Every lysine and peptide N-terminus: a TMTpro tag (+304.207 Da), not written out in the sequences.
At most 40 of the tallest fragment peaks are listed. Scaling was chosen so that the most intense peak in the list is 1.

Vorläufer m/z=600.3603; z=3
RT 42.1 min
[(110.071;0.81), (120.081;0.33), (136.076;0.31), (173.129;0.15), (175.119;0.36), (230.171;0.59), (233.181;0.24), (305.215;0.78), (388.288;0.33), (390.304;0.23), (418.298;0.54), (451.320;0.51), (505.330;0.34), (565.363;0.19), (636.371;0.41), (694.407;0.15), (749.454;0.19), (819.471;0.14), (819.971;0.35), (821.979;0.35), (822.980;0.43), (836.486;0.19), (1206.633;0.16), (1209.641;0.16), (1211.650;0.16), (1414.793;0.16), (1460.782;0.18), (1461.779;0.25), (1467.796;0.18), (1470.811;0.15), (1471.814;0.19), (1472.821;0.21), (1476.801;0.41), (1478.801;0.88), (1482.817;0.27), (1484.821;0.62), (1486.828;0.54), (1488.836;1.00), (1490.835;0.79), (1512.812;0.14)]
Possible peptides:
1) LSMLSIRENK: 99%
Mods: only the fixed ones
Precursor error: -2.3 ppm
Explained intensity: 25%
Bond coverage: 8 of 9
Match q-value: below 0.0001
From protein: Leucine-rich repeat protein SHOC-2 (SHOC2, Q9UQ13)
Location: 217-226
Protein's organism: Homo sapiens
Order taken from the database: I6-R7
Assignments:
- 305.215: whole tag
- 390.304: a(1)
- 418.298: b(1)
- 451.320: y(1)
- 505.330: b(2)
- 565.363: y(2)
- 636.371: b(3)
- 694.407: y(3)
- 749.454: b(4)
- 836.486: b(5)

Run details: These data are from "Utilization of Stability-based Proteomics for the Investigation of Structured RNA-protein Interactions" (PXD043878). The specimen is from Homo sapiens. enzyme=trypsin. Note that the data were acquired on Orbitrap Exploris 480 with HCD fragmentation.